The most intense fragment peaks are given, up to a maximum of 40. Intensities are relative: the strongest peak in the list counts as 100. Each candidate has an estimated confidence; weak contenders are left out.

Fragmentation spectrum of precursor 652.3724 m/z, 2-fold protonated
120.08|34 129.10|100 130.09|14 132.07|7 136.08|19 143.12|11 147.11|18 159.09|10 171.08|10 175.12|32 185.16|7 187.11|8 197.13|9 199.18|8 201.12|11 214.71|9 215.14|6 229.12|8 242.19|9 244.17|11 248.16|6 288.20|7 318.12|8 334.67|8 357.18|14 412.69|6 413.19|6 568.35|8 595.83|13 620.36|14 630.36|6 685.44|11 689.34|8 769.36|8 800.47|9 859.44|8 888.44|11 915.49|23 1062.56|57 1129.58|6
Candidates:
  IKFDDVVQAIR (high, 99%)
Mods: none | Formula: C59H98N16O17 | Calculated monoisotopic mass: 1302.7296 Da | Error: +0.5 ppm | Intensity explained: 33% | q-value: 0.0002 | Species: Mus musculus | Precursor neutral mass: 1302.730 Da | Order not fixed by the main ion series: V6-A9
Ion assignments:
175.12,y1
288.20,y2
685.44,y6
800.47,y7
915.49,y8
1062.56,y9
595.83,y10++
242.19,b2
120.08,immonium F

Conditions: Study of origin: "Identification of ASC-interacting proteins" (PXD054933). Sample organism: Mus musculus. Experimental condition: material: bone marrow-derived macrophages; genotype: wild type; treatment: LPS plus ATP; dose: LPS 500 ng/mL, ATP 5 mM; extract: anti-ASC immunoprecipitation. The protease here was trypsin. Fragmentation by HCD; spectra measured on Q Exactive HF.